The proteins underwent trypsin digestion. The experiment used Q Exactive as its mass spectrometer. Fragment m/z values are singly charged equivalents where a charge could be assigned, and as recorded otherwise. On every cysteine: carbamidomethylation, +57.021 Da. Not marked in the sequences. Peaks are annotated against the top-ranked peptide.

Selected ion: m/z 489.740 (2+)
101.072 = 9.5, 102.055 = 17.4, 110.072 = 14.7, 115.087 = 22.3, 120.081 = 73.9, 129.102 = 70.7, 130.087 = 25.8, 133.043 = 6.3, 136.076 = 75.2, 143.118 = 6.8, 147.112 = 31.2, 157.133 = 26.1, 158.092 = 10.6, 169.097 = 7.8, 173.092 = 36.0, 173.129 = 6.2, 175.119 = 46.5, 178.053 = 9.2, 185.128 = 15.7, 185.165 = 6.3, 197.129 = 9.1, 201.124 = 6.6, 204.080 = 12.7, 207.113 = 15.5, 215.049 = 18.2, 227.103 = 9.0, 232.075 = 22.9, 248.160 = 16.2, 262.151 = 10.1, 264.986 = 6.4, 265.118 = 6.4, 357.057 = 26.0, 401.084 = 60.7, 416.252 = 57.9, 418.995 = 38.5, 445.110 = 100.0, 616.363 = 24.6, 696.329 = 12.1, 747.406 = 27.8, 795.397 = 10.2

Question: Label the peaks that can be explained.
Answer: y1-H2O 129.102, y1-NH3 130.087, Imm-C(cam) 133.043, y1 147.112, a2 204.080, b2 232.075, y2 248.160, y4 416.252, y6 616.363, y7 747.406

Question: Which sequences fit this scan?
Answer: {"ACMSLPATK": 0.99}

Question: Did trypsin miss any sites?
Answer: Zero missed sites.

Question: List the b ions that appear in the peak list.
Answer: b2.